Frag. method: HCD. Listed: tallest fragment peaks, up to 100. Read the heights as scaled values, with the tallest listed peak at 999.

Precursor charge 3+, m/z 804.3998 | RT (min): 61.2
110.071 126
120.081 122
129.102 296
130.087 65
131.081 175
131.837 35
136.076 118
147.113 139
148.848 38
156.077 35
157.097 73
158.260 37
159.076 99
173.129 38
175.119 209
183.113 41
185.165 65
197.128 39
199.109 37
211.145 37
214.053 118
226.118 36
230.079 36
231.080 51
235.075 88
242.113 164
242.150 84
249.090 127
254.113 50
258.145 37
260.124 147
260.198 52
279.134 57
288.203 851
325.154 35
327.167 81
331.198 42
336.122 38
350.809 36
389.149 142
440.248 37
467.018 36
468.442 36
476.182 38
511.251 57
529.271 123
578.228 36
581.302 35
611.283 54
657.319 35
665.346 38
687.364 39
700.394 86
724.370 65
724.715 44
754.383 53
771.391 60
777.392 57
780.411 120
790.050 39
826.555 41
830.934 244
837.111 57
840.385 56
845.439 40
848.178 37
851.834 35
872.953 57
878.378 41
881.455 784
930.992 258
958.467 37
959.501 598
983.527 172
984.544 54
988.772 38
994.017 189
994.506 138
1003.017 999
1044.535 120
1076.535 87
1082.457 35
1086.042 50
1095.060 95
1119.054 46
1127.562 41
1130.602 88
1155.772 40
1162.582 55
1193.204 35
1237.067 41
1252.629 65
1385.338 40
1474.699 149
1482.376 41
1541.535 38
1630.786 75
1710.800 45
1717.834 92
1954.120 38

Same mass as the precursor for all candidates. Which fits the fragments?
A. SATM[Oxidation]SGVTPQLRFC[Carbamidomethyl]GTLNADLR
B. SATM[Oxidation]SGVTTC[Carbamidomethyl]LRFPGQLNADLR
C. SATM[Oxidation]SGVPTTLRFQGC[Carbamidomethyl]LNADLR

B
Matched b and y ions per candidate: 13 for A, 16 for B and 12 for C.

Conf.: 0.99
Fragment assignments:
y18^2: 1003.017
y2: 288.203
y15^2: 881.455
y17^2: 959.501
GV-CO internal: 129.102
y16^2: 930.992
y14^2: 830.934
y1: 175.119
y18-H2O^2: 994.017
a2: 131.081
y9: 983.527
b3-H2O: 242.113
b3: 260.124
b4-H2O: 389.149
y18-NH3^2: 994.506
TM[Oxidation] internal: 249.090
immonium F: 120.081
y13^2: 780.411
y19-CH4SO^2: 1044.535
b2: 159.076
y10: 1130.602
M[Oxidation]S internal: 235.075
y19^2: 1076.535
y12^2: 700.394
QL internal: 242.150
GV internal: 157.097
y21^2: 1162.582
TM[Oxidation]-H2O internal: 231.080
b16: 1710.800
b5-H2O: 476.182
TM[Oxidation]S internal: 336.122
GVT internal: 258.145
PGQLNA internal: 581.302